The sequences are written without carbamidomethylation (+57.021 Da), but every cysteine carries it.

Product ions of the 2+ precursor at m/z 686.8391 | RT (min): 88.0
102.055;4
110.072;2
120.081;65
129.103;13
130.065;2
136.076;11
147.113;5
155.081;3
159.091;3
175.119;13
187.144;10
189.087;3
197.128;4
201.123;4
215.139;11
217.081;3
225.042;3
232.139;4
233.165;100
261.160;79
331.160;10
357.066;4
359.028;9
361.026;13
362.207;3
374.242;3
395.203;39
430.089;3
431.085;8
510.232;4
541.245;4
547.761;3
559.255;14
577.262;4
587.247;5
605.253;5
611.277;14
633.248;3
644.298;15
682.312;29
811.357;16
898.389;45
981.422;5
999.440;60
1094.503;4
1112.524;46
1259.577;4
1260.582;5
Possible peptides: {"LFLTSEATDYGR": "99%"}
Modifications: none
Molecular formula: C61H93N15O21
Mass error: -2.5 ppm
Matched intensity: 81%
Bonds covered: 11 of 11
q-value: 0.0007
Source protein: Reticulocalbin-2 (RCN2, Q14257)
Position in protein: 294-305
Measured neutral mass: 1371.664 Da
What each peak is: Imm-E = 102.06, Imm-F = 120.08, Imm-Y = 136.08, y1 = 175.12, internal LT-CO = 187.14, internal TS = 189.09, internal LT-H2O = 197.13, internal LT = 215.14, internal SE = 217.08, y2 = 232.14, a2 = 233.17, b2 = 261.16, internal FLT = 362.21, b3 = 374.24, y3 = 395.20, y4 = 510.23, y10-H2O^2+ = 547.76, y5 = 611.28, y6 = 682.31, y7 = 811.36, y8 = 898.39, y9-H2O = 981.42, y9 = 999.44, y10-H2O = 1094.50, y10 = 1112.52, y11 = 1259.58, y11 isotope = 1260.58

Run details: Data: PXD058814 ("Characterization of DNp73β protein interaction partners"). The biological source of the sample is Homo sapiens. Sample conditions: strain: Saos-2; material: cells; genotype: adenoviral overexpression of DNp73beta; extract: co-immunoprecipitate. Digest: trypsin. How were the spectra acquired? On Q Exactive HF, using HCD.